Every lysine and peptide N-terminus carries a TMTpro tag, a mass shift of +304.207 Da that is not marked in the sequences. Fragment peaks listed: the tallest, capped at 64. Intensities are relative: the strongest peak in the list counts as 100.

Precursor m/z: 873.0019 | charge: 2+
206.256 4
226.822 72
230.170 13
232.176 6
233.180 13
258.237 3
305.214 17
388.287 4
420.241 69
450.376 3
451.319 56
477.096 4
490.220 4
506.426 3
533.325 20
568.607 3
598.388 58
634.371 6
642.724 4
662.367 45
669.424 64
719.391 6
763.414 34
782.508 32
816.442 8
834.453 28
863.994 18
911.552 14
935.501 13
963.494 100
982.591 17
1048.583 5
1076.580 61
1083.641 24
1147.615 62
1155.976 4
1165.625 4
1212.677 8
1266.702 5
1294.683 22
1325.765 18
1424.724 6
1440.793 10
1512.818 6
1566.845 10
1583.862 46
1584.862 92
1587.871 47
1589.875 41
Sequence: DLETAEIAFK [firm, 99%]
Theoretical neutral mass: 1743.9904 Da | Intensity explained: 66% | Protein: Type IV pilus biogenesis protein PilB (pilB, Q6MMW4) | Position in protein: 396-405 | Neutral mass: 1743.989 Da | Stretches of unproven order: none
Labelled peaks: [(963.494, "b6"), (420.241, "b1"), (669.424, "y3"), (1147.615, "b8"), (1076.580, "b7"), (598.388, "y2"), (451.319, "y1"), (662.367, "b3"), (763.414, "b4"), (782.508, "y4"), (834.453, "b5"), (1083.641, "y7"), (1294.683, "b9"), (533.325, "b2"), (1325.765, "y9"), (863.994, "precursor-H2O 2+"), (305.214, "tag ion"), (982.591, "y6"), (911.552, "y5"), (935.501, "a6"), (1212.677, "y8"), (816.442, "b5-H2O"), (634.371, "a3"), (1048.583, "a7")]

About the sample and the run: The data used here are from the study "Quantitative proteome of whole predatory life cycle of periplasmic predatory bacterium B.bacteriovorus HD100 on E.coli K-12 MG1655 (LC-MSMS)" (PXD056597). The specimen is from Bdellovibrio bacteriovorus HD100. The sample: strain: HD100 and K-12 MG1655; material: cell pellet; genotype: wild type; medium: Ca/HEPES buffer. The protease here was trypsin. The instrument in this experiment was Orbitrap Fusion Lumos.